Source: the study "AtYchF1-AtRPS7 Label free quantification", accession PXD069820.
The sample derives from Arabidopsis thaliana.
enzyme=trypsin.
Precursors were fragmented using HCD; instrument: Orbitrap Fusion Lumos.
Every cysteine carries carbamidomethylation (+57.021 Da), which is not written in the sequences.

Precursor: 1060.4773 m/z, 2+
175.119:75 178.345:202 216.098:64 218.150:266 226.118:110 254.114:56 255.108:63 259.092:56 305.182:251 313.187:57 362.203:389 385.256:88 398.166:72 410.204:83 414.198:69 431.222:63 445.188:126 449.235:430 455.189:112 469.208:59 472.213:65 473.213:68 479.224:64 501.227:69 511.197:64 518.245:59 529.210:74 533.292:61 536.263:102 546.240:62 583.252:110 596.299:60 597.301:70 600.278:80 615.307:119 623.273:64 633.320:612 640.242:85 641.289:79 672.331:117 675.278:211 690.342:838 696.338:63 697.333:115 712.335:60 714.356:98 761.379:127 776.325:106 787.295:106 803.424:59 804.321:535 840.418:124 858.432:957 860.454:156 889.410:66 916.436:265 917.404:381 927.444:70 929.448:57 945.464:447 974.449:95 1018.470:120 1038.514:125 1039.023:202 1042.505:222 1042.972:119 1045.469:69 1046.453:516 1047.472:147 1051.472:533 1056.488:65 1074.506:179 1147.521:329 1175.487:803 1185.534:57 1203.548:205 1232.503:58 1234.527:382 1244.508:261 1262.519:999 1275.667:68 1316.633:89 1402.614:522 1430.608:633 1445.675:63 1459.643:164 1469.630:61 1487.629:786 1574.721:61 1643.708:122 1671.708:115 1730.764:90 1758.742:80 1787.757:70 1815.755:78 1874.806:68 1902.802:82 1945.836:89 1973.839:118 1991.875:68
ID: (ac)-MDRTEEIEESPAGPSSGSAK, very strong
Chemical formula: C85H138N24O37S; Theoretical neutral mass: 2118.9375 Da; Precursor mass error: +1.2 ppm; Bond coverage: 18 of 19; Observed mass: 2118.940 Da
Peak identities:
mz,ion
216.098,internal-GSA
218.150,y2
226.118,internal-PAG
259.092,internal-EE
305.182,y3
362.203,y4
410.204,internal-PAGPS
431.222,y5-H2O
445.188,b3
449.235,y5
529.210,b4-NH3
536.263,y6
615.307,y7-H2O
633.320,y7
672.331,y8-H2O
675.278,b5
690.342,y8
761.379,y9
776.325,a6
787.295,b6-NH3
804.321,b6
840.418,y10-H2O
858.432,y10
889.410,a7
916.436,y18++
917.404,b7
927.444,y11-H2O
945.464,y11
1046.453,b8
1051.472,parent-H2O++
1056.488,y12-H2O
1074.506,y12
1175.487,b9
1185.534,y13-H2O
1203.548,y13
1234.527,a10
1244.508,b10-H2O
1262.519,b10
1316.633,y14
1402.614,a12
1430.608,b12
1445.675,y15
1459.643,a13
1469.630,b13-H2O
1487.629,b13
1574.721,y16
1671.708,b15
1730.764,a16
1758.742,b16
1815.755,b17
1874.806,a18
1902.802,b18
1945.836,a19
1973.839,b19